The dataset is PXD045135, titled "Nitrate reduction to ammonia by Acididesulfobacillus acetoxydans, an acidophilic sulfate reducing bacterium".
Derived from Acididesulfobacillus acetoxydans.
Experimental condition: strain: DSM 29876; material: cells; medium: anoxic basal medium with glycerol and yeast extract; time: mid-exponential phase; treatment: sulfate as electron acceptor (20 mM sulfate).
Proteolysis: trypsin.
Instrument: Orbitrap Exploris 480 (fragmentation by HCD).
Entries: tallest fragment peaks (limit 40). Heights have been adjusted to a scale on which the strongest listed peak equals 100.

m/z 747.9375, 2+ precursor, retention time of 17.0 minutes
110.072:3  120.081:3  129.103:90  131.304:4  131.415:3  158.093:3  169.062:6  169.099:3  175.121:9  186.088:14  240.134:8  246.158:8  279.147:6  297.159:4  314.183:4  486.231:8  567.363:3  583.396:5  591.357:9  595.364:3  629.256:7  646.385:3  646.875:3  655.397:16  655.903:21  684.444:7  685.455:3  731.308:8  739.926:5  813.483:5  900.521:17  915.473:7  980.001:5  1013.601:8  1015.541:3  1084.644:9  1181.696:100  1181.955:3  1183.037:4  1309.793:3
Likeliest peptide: GQKPALSETPVVIR [high]
PTMs: none
Molecular formula: C66H115N19O20
Calculated mass: 1493.8566 Da
Precursor error: +2.6 ppm
Bonds covered: 9 of 13
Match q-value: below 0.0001
Protein: 4TM region of DNA translocase FtsK/SpoIIIE (DEACI_0382, A0A8S0XZI9)
Location: 234-247
Taxon: Acididesulfobacillus acetoxydans
Residues the ladder does not order: G1-Q2, P10-I13
Marked peaks:
110.072:3(none)  120.081:3(none)  129.103:90(none)  131.304:4(none)  131.415:3(none)  158.093:3(a_2)  169.062:6(b_2-NH3)  169.099:3(int. PA)  175.121:9(y_1)  186.088:14(b_2)  240.134:8(none)  246.158:8(none)  279.147:6(none)  297.159:4(b_3-NH3)  314.183:4(b_3)  486.231:8(none)  567.363:3(a_6)  583.396:5(y_5)  591.357:9(y_11^2)  595.364:3(b_6)  629.256:7(none)  646.385:3(y_12-H2O^2)  646.875:3(y_12-NH3^2)  655.397:16(y_12^2)  655.903:21(y_12^2 isotope)  684.444:7(y_6)  685.455:3(none)  731.308:8(none)  739.926:5(none)  813.483:5(y_7)  900.521:17(y_8)  915.473:7(none)  980.001:5(none)  1013.601:8(y_9)  1015.541:3(none)  1084.644:9(y_10)  1181.696:100(y_11)  1181.955:3(none)  1183.037:4(none)  1309.793:3(y_12)